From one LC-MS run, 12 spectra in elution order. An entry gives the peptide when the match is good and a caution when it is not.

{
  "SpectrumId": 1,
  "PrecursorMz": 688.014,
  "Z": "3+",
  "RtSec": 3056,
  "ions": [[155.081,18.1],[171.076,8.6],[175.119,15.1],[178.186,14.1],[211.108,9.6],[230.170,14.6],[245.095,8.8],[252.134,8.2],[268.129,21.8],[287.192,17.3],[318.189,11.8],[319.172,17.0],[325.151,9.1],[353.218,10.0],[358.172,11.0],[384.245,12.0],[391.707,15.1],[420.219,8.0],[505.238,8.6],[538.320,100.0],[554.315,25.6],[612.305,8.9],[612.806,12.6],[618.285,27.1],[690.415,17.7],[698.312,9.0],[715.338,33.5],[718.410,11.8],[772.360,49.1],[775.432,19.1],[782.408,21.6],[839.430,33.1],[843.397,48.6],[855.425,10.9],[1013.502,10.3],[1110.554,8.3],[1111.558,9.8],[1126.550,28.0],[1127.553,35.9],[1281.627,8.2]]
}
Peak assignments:
m/z 175.119: y1
m/z 319.172: y3
m/z 505.238: y5
m/z 618.285: y6
m/z 715.338: y7
m/z 358.172: y7 2+
m/z 772.360: y8
m/z 843.397: y9
m/z 1013.502: y11
m/z 1126.550: y12
m/z 612.305: y13 2+
m/z 287.192: b1
m/z 384.245: b2
m/z 538.320: b4
m/z 782.408: b6
m/z 839.430: b7
m/z 698.312: y7-NH3
m/z 718.410: b6-CH4SO
m/z 775.432: b7-CH4SO
m/z 155.081: internal PG
m/z 171.076: internal P(+15.99)G
m/z 211.108: internal PP(+15.99)
m/z 245.095: internal PM(+15.99)
m/z 252.134: internal PPG
m/z 268.129: internal GPP(+15.99)
m/z 325.151: internal GPP(+15.99)G
m/z 230.170: cleaved tag
m/z 612.806: y13 2+ M+1
m/z 1127.553: y12 M+1
Assignment: (+229.16)-GPPGPM(+15.99)GPP(+15.99)GLAGPP(+15.99)GESGR
Reliability: uncertain, 45%
Other candidates: (+229.16)-GPP(+15.99)GPMGPP(+15.99)GLAGPP(+15.99)GESGR [outside chance, 25%]
Measured neutral mass: 2061.020 Da

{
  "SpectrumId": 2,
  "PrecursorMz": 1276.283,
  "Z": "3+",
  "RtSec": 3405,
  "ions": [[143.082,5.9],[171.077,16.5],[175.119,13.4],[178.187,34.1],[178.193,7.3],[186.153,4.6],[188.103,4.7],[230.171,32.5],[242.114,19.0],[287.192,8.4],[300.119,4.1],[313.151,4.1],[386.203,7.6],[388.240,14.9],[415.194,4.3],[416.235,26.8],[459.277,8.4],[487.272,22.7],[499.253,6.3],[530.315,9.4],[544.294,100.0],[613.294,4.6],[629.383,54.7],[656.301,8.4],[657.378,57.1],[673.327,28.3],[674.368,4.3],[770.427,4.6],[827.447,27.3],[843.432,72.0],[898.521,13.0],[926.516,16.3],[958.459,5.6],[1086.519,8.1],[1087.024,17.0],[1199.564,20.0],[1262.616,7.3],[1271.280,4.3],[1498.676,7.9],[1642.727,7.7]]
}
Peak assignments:
m/z 175.119: y1
m/z 544.294: b3
m/z 673.327: b4
m/z 1086.519: b8
m/z 656.301: b4-NH3
m/z 415.194: internal QGTQ
m/z 230.171: cleaved tag
Assignment: (+229.16)-QADEDIQGTQN(+0.98)LLTSIESETAASEETLFNASQR
Reliability: outside chance, 20%
Other candidates: (+229.16)-QADEDIQGTQNLLTSIESETAASEETLFN(+0.98)ASQR [outside chance, 15%]; (+229.16)-QADEDIQGTQNLLTSIESETAASEETLFNASQ(+0.98)R [outside chance, 15%]; (+229.16)-QADEDIQGTQ(+0.98)NLLTSIESETAASEETLFNASQR [outside chance, 5%]
Measured neutral mass: 3825.827 Da

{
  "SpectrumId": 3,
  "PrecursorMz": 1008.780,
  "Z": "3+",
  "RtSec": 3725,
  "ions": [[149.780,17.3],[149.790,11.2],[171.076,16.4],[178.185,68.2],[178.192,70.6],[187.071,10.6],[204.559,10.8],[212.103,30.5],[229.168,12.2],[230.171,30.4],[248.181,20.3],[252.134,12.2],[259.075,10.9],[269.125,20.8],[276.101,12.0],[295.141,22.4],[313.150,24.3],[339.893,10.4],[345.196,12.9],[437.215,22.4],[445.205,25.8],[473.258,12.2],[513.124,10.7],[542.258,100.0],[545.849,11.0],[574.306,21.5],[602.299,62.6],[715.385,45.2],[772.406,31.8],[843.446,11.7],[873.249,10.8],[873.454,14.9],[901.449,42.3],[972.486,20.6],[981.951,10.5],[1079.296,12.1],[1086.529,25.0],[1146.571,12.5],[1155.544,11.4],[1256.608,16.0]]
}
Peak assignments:
m/z 445.205: y5
m/z 542.258: y6
m/z 345.196: b1
m/z 473.258: b3
m/z 602.299: b4
m/z 715.385: b5
m/z 772.406: b6
m/z 901.449: b7
m/z 972.486: b8
m/z 1086.529: b10
m/z 1155.544: b11-H2O
m/z 1256.608: b12-H2O
m/z 574.306: a4
m/z 873.454: a7
m/z 187.071: internal GE
m/z 212.103: internal PN
m/z 252.134: internal PPG
m/z 269.125: internal PGN
m/z 276.101: internal M(+15.99)Q
m/z 295.141: internal TPN-H2O
m/z 313.150: internal TPN
m/z 437.215: internal PPGNA
m/z 230.171: cleaved tag
Assignment: (+229.16)-DGAELGEAGGSTPNTVTMEM(+15.99)QC(+57.02)PPGNAS isolated at M+1
Reliability: uncertain, 40%
Other candidates: (+229.16)-DGAELGEAGGSTPNTVTM(+15.99)EMQC(+57.02)PPGNAS isolated at M+1 [outside chance, 35%]; (+229.16)-DGAELGEAGGSTP(+15.99)NTVTMEMQC(+57.02)PPGNAS isolated at M+1 [outside chance, 15%]
Taxon: Homo sapiens
Measured neutral mass: 3023.318 Da (M+1 peak)

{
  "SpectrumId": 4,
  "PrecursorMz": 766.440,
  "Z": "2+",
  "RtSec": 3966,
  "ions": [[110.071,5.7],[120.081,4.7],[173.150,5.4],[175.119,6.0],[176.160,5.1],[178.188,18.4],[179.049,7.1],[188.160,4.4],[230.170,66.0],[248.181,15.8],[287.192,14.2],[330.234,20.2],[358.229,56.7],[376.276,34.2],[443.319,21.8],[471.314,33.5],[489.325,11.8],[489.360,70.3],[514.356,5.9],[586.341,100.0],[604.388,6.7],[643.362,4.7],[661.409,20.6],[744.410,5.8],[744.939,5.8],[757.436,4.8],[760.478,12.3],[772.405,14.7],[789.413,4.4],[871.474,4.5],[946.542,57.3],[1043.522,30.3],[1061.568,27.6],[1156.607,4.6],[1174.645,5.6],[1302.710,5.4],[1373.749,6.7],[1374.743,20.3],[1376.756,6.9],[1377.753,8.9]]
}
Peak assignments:
m/z 376.276: y1
m/z 489.360: y2
m/z 604.388: y3
m/z 661.409: y4
m/z 760.478: y5
m/z 946.542: y7
m/z 1061.568: y8
m/z 1174.645: y9
m/z 287.192: b1
m/z 358.229: b2
m/z 471.314: b3
m/z 586.341: b4
m/z 643.362: b5
m/z 772.405: b6
m/z 871.474: b7
m/z 1043.522: b9
m/z 1156.607: b10
m/z 330.234: a2
m/z 443.319: a3
m/z 744.410: a6
m/z 757.436: p-H2O 2+
m/z 230.170: cleaved tag
Assignment: (+229.16)-GAIN(+0.98)GEVGDLK(+229.16)
Reliability: secure, 99%
PTMs: a TMT 6/10/11-plex tag on the N-terminus, deamidation on N4 and a TMT 6/10/11-plex tag on K11
Taxon: Homo sapiens
Measured neutral mass: 1530.865 Da

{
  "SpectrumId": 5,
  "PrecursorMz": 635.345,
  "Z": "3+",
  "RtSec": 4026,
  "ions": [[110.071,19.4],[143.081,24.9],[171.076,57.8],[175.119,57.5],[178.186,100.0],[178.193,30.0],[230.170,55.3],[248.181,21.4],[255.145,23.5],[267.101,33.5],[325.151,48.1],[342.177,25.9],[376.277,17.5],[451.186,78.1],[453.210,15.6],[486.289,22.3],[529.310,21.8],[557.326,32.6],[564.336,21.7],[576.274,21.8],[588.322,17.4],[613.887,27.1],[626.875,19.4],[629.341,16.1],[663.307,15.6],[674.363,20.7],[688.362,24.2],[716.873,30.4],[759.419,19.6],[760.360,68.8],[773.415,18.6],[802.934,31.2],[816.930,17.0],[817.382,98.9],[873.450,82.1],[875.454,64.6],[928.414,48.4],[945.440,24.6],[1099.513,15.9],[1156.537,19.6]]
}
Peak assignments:
m/z 175.119: y1
m/z 529.310: y5
m/z 674.363: y12 2+
m/z 486.289: b3
m/z 557.326: b4
m/z 255.145: y2-NH3
m/z 342.177: y3-NH3
m/z 663.307: y6-NH3
m/z 629.341: p-H2O 3+
m/z 230.170: cleaved tag
Assignment: (+229.16)-GQAAVQQLQAEGLSPR with a sodium ion in place of a proton (+21.982 Da) (unlocalised)
Reliability: uncertain, 40%
Measured neutral mass: 1903.013 Da

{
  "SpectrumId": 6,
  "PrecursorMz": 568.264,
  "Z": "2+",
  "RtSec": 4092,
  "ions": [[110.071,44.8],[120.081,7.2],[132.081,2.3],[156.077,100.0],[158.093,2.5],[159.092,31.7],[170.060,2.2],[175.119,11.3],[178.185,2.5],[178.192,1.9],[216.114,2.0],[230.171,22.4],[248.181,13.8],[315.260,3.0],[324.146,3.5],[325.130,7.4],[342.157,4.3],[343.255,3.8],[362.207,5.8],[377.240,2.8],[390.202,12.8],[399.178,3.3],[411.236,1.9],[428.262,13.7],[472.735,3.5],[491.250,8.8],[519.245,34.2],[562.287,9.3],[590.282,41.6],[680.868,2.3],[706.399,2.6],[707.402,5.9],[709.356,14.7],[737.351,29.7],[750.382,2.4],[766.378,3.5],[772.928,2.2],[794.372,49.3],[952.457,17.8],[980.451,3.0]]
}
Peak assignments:
m/z 156.077: y1
m/z 342.157: y2
m/z 399.178: y3
m/z 390.202: b1
m/z 519.245: b2
m/z 590.282: b3
m/z 737.351: b4
m/z 794.372: b5
m/z 980.451: b6
m/z 324.146: y2-H2O
m/z 362.207: a1
m/z 491.250: a2
m/z 562.287: a3
m/z 709.356: a4
m/z 766.378: a5
m/z 952.457: a6
m/z 110.071: Imm-H
m/z 120.081: Imm-F
m/z 159.092: Imm-W
m/z 230.171: cleaved tag
Assignment: (+229.16)-C(+57.02)EAFGWH
Reliability: secure, 99%
PTMs: a TMT 6/10/11-plex tag on the N-terminus and carbamidomethylation on C1
Taxon: Homo sapiens
Measured neutral mass: 1134.513 Da

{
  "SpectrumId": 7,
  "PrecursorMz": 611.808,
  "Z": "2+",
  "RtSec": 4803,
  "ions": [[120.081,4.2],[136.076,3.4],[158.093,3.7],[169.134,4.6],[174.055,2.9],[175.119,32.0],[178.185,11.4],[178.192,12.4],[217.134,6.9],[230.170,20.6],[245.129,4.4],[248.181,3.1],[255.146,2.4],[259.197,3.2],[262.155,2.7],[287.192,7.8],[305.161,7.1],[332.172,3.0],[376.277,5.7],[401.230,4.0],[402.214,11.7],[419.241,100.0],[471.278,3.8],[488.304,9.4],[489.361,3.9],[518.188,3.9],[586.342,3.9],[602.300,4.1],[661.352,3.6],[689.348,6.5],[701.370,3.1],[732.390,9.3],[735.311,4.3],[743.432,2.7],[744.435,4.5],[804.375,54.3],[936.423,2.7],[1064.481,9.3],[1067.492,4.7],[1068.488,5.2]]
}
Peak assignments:
m/z 175.119: y1
m/z 419.241: y3
m/z 936.423: y7
m/z 287.192: b1
m/z 471.278: b3
m/z 689.348: b4
m/z 804.375: b5
m/z 158.093: y1-NH3
m/z 305.161: y2-NH3
m/z 401.230: y3-H2O
m/z 402.214: y3-NH3
m/z 735.311: y5-NH3
m/z 259.197: a1
m/z 661.352: a4
m/z 217.134: internal PF-CO
m/z 245.129: internal PF
m/z 518.188: internal PSW(+31.99)D
m/z 120.081: Imm-F
m/z 230.170: cleaved tag
Assignment: (+229.16)-GPSW(+31.99)DPFR
Reliability: probable, 90%
PTMs: a TMT 6/10/11-plex tag on the N-terminus and dioxidation on W4
Taxon: Homo sapiens
Measured neutral mass: 1221.601 Da

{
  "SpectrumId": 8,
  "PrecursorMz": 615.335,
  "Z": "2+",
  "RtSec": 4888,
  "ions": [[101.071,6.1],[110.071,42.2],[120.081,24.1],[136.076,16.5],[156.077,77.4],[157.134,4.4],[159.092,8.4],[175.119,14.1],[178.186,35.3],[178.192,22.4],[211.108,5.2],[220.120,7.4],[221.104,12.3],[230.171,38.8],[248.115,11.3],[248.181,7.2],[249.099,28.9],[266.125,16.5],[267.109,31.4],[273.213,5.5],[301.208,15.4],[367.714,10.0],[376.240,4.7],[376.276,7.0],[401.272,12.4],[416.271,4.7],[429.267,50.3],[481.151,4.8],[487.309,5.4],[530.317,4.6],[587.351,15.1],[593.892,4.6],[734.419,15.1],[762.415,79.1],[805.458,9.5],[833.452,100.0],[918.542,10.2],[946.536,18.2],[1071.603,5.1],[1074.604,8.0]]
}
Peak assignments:
m/z 156.077: y1
m/z 301.208: b1
m/z 429.267: b2
m/z 762.415: b4
m/z 833.452: b5
m/z 946.536: b6
m/z 1074.604: b7
m/z 266.125: y2-H2O
m/z 267.109: y2-NH3
m/z 273.213: a1
m/z 401.272: a2
m/z 587.351: a3
m/z 734.419: a4
m/z 805.458: a5
m/z 918.542: a6
m/z 101.071: Imm-Q
m/z 110.071: Imm-H
m/z 120.081: Imm-F
m/z 159.092: Imm-W
m/z 230.171: cleaved tag
Assignment: (+229.16)-AQWFAIQH
Reliability: secure, 99%
PTMs: a TMT 6/10/11-plex tag on the N-terminus
Taxon: Homo sapiens
Measured neutral mass: 1228.655 Da

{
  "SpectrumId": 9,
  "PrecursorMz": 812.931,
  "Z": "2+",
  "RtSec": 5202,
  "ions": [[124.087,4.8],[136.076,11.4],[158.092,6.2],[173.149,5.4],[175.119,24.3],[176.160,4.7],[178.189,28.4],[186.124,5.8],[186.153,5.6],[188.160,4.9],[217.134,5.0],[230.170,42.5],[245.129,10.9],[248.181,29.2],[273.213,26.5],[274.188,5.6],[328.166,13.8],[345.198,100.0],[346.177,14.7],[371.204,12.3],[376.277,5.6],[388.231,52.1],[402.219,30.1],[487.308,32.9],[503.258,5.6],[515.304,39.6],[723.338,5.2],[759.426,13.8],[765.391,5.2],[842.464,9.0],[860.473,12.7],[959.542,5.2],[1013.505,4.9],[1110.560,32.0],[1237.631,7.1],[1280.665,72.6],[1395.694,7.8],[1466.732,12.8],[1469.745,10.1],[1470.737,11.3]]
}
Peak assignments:
m/z 175.119: y1
m/z 274.188: y2
m/z 388.231: y3
m/z 503.258: y4
m/z 765.391: y6
m/z 1013.505: y8
m/z 1110.560: y9
m/z 1280.665: y11
m/z 345.198: b1
m/z 402.219: b2
m/z 515.304: b3
m/z 759.426: b5
m/z 860.473: b6
m/z 959.542: b7
m/z 1237.631: b9
m/z 158.092: y1-NH3
m/z 371.204: y3-NH3
m/z 842.464: b6-H2O
m/z 487.308: a3
m/z 217.134: internal PF-CO
m/z 245.129: internal PF
m/z 328.166: internal PFT-H2O
m/z 346.177: internal PFT
m/z 723.338: internal PFTVYD
m/z 136.076: Imm-Y
m/z 230.170: cleaved tag
Assignment: (+229.16)-N(+0.98)GIPFTVYDNVR
Reliability: secure, 99%
PTMs: a TMT 6/10/11-plex tag on the N-terminus and deamidation on N1
Taxon: Homo sapiens
Measured neutral mass: 1623.847 Da

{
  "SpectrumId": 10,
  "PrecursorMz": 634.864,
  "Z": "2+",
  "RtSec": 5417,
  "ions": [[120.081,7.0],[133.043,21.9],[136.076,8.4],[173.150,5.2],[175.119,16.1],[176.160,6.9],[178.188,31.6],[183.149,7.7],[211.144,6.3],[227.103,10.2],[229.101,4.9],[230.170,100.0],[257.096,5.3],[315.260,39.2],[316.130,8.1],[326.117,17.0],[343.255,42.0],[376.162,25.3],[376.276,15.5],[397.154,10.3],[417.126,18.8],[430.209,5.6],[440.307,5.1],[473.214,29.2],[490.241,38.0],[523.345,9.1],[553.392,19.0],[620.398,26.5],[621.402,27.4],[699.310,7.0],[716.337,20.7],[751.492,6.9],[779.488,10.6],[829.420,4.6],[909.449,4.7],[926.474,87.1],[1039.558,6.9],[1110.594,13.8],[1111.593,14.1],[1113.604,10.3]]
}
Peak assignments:
m/z 175.119: y1
m/z 490.241: y3
m/z 716.337: y5
m/z 829.420: y6
m/z 926.474: y7
m/z 343.255: b1
m/z 440.307: b2
m/z 553.392: b3
m/z 779.488: b5
m/z 376.162: y2-NH3
m/z 473.214: y3-NH3
m/z 699.310: y5-NH3
m/z 909.449: y7-NH3
m/z 315.260: a1
m/z 751.492: a5
m/z 183.149: internal PL-CO
m/z 211.144: internal PL
m/z 227.103: internal PE
m/z 316.130: internal PW(+31.99)
m/z 230.170: cleaved tag
Assignment: (+229.16)-LPLPEPW(+31.99)R
Reliability: probable, 90%
PTMs: a TMT 6/10/11-plex tag on the N-terminus and dioxidation on W7
Taxon: Homo sapiens
Measured neutral mass: 1267.713 Da

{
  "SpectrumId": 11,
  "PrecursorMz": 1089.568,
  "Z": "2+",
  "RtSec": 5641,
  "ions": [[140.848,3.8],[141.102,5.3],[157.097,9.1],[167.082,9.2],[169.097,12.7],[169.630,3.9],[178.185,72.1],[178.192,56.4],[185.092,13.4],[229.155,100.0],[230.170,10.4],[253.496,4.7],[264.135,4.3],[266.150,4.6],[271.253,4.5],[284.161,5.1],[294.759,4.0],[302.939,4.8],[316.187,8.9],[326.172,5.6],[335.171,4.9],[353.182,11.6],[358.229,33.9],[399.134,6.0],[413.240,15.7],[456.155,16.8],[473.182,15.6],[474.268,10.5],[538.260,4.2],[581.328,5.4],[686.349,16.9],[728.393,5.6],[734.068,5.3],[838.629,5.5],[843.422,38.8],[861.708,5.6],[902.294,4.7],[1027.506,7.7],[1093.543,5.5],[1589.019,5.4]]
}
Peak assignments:
m/z 229.155: y2
m/z 316.187: y3
m/z 413.240: y4
m/z 581.328: y6
m/z 358.229: b1
m/z 728.393: b4
m/z 843.422: b5
m/z 1027.506: b7
m/z 266.150: internal PAP
m/z 284.161: internal SPV
m/z 353.182: internal PAPS
m/z 230.170: cleaved tag
Assignment: (+229.16)-QPSWDPSPVSSTVPAPSPL
Reliability: probable, 90%
PTMs: a TMT 6/10/11-plex tag on the N-terminus
Taxon: Homo sapiens
Measured neutral mass: 2177.121 Da

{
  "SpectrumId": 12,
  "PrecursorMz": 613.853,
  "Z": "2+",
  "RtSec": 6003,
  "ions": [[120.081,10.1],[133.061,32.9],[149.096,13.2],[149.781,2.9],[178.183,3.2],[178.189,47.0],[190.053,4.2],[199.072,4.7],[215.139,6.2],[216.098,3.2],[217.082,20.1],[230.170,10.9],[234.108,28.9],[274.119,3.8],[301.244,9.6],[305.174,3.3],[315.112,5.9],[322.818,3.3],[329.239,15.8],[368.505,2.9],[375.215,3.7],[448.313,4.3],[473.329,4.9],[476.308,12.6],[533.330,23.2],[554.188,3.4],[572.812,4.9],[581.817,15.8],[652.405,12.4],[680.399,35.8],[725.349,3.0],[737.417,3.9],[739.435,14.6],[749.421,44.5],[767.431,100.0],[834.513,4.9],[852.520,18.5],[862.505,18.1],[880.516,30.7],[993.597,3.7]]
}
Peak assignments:
m/z 133.061: y1
m/z 234.108: y2
m/z 329.239: b1
m/z 476.308: b2
m/z 533.330: b3
m/z 680.399: b4
m/z 767.431: b5
m/z 880.516: b6
m/z 993.597: b7
m/z 216.098: y2-H2O
m/z 217.082: y2-NH3
m/z 749.421: b5-H2O
m/z 862.505: b6-H2O
m/z 301.244: a1
m/z 448.313: a2
m/z 652.405: a4
m/z 739.435: a5
m/z 852.520: a6
m/z 215.139: internal IT
m/z 120.081: Imm-F
m/z 230.170: cleaved tag
Assignment: (+229.16)-VFGFSLITN
Reliability: secure, 99%
PTMs: a TMT 6/10/11-plex tag on the N-terminus
Taxon: Homo sapiens
Measured neutral mass: 1225.691 Da

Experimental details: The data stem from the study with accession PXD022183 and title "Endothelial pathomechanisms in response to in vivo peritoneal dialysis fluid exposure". Source organism: Homo sapiens. The study examines how exposure to conventional glucose-based peritoneal dialysis fluid changes the proteome of peritoneal vascular endothelium. Omental arterioles were micro-dissected from biopsies of children on peritoneal dialysis and of age-matched controls with normal renal function, then compared by TMT multiplexed proteomics; a parallel in vitro endothelial cell model tested dialysis fluid with and without alanyl-glutamine. Protein digestion was performed with trypsin. MS2 spectra: HCD, acquired on Q Exactive.